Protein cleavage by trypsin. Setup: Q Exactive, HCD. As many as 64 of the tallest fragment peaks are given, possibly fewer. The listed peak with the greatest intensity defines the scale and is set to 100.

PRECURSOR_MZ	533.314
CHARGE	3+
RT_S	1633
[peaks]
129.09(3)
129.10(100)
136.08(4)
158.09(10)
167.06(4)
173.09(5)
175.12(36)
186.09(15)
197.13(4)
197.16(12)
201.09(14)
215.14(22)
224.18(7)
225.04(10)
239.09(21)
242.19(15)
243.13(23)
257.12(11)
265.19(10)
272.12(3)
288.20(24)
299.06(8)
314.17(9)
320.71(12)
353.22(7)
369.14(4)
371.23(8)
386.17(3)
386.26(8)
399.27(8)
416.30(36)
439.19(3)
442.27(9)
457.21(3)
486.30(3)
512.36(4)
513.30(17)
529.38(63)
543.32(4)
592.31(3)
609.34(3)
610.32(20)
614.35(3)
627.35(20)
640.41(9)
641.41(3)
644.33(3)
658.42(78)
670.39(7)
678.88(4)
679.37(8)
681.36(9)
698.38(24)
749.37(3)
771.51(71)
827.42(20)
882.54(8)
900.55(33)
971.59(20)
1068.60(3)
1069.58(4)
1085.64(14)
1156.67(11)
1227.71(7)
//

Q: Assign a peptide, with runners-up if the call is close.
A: KLEAANAELELKIR, 99%

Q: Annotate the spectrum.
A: [(158.09, "y1-NH3"), (173.09, "int(EA-CO)"), (175.12, "y1"), (186.09, "int(AN)"), (201.09, "int(EA)"), (215.14, "int(LE-CO)"), (224.18, "b2-H2O"), (242.19, "b2"), (243.13, "int(LE)"), (257.12, "int(AAN)"), (265.19, "y4++"), (272.12, "int(EAA)"), (288.20, "y2"), (314.17, "b6++"), (320.71, "y5-H2O++"), (353.22, "b3-H2O"), (371.23, "b3"), (386.17, "int(EAAN)"), (386.26, "y6++"), (399.27, "y3-NH3"), (416.30, "y3"), (442.27, "b4"), (486.30, "y8++"), (512.36, "y4-NH3"), (513.30, "b5"), (529.38, "y4"), (543.32, "y9++"), (609.34, "b6-H2O"), (610.32, "b6-NH3"), (614.35, "y11++"), (627.35, "b6"), (640.41, "y5-H2O"), (641.41, "y5-NH3"), (658.42, "y5"), (670.39, "a7"), (678.88, "y12++"), (681.36, "b7-NH3"), (698.38, "b7"), (771.51, "y6"), (827.42, "b8"), (882.54, "y7-H2O"), (900.55, "y7"), (971.59, "y8"), (1068.60, "y9-NH3"), (1085.64, "y9"), (1156.67, "y10"), (1227.71, "y11")]

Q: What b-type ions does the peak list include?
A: b2, b3, b4, b5, b6, b7 and b8.

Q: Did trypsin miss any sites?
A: Cleavage was missed after K1 and K12, for a total of 2.

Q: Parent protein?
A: Keratin, type I cytoskeletal 13 isoform X1 (LOC106587764, A0A1S3PW06), residues 129 to 142.

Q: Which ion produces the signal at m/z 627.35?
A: m/z 627.35: b6, the first 6 residues (KLEAAN), charge 1+.